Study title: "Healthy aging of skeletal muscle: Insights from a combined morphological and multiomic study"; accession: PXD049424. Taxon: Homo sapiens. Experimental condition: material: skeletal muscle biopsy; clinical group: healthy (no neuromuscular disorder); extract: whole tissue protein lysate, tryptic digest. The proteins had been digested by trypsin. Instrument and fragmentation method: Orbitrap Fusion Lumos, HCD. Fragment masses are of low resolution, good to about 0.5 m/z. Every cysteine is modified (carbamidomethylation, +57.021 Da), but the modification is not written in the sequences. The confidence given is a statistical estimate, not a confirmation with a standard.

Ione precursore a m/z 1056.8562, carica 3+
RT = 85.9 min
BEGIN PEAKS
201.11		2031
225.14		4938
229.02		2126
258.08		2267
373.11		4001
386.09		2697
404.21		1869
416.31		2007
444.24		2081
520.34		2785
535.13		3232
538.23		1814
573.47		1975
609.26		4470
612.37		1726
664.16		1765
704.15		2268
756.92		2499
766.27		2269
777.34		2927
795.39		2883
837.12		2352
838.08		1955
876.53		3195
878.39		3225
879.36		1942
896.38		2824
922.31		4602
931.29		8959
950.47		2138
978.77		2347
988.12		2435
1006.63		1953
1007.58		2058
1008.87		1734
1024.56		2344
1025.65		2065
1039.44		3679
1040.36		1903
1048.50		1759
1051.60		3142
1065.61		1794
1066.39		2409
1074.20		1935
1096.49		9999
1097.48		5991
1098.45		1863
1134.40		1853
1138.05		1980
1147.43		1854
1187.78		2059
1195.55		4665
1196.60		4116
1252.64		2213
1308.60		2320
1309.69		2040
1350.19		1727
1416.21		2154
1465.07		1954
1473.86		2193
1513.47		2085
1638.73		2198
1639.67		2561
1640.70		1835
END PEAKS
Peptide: HSISLAWTKPMYDGGTDIVGYVLEMQEK (prob. 99%)
Modified residues: none
Chemical formula: C142H218N34O44S2
Theoretical neutral mass: 3167.5308 Da
Matched intensity: 56%
Backbone bonds with an ion: 17 of 27
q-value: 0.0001
Species: Homo sapiens
Identified fragments: 225.14 = b2 | 258.08 = y2-H2O | 386.09 = y3-H2O | 404.21 = y3 | 520.34 = y8 2+ or b5-H2O | 535.13 = y4 | 538.23 = b5 | 609.26 = b6 | 664.16 = y5 | 777.34 = y6 | 795.39 = b7 | 876.53 = y7 | 896.38 = b8 | 931.29 = b17 2+ | 1007.58 = b9-NH3 | 1024.56 = y18 2+ or b9 | 1039.44 = y8 | 1040.36 = y8 iso1 | 1065.61 = b20 2+ | 1096.49 = y9 | 1097.48 = y9 iso1 | 1138.05 = b21-H2O 2+ | 1147.43 = b21 2+ | 1187.78 = y21 2+ or b22-H2O 2+ | 1195.55 = y10 | 1252.64 = b11 | 1308.60 = y11 | 1309.69 = y11 iso1 | 1416.21 = y25 2+ | 1638.73 = y15 | 1639.67 = y15 iso1